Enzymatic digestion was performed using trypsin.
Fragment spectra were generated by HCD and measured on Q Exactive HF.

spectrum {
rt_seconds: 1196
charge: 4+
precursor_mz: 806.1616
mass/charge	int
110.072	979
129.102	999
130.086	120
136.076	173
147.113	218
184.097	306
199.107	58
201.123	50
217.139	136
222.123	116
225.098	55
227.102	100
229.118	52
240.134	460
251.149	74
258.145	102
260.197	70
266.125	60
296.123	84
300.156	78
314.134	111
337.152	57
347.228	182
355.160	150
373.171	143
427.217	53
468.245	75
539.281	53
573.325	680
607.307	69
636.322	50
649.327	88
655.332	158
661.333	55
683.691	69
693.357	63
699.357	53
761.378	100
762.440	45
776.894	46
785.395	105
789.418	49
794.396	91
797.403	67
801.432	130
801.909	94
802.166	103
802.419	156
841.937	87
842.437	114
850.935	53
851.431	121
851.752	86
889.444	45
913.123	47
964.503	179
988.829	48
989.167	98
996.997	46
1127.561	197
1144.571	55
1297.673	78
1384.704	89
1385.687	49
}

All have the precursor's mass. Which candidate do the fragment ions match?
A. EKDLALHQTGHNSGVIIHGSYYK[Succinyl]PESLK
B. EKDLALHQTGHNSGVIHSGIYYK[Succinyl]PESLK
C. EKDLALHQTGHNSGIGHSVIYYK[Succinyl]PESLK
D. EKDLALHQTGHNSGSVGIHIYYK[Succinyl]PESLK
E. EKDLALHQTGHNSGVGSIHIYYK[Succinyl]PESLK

(B)

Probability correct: 99%
Explained peaks:
m/z 147.113: y1 +K
m/z 260.197: y2 +L
m/z 347.228: y3 +S
m/z 573.325: y5 +PE
m/z 801.432: y6 +K[Succinyl]
m/z 964.503: y7 +Y
m/z 1127.561: y8 +Y
m/z 1297.673: y10 +GI
m/z 649.327: y10++
m/z 1384.704: y11 +S
m/z 761.378: y12++ +H
m/z 851.431: y22+++
m/z 988.829: y26+++
m/z 258.145: b2 +EK
m/z 373.171: b3 +D
m/z 468.245: b8++
m/z 794.396: b15++
m/z 850.935: b16++ +I
m/z 661.333: b19+++ +HSG
m/z 129.102: y1-H2O
m/z 130.086: y1-NH3
m/z 240.134: b2-H2O
m/z 355.160: b3-H2O
m/z 539.281: b5-H2O
m/z 789.418: b7-H2O
m/z 607.307: b11-NH3++
m/z 785.395: b15-H2O++
m/z 841.937: b16-H2O++
m/z 842.437: b16-NH3++
m/z 801.909: precursor-NH3++++
m/z 199.107: internal PE-CO
m/z 201.123: internal SL
m/z 225.098: internal HS
m/z 227.102: internal PE
m/z 229.118: internal DL
m/z 251.149: internal LH
m/z 266.125: internal HQ
m/z 296.123: internal PES-H2O
m/z 300.156: internal DLA
m/z 314.134: internal PES
m/z 427.217: internal PESL
m/z 110.072: immonium H
m/z 136.076: immonium Y
m/z 802.166: precursor-NH3++++ 13C
m/z 802.419: precursor-NH3++++ 13C2
m/z 989.167: y26+++ 13C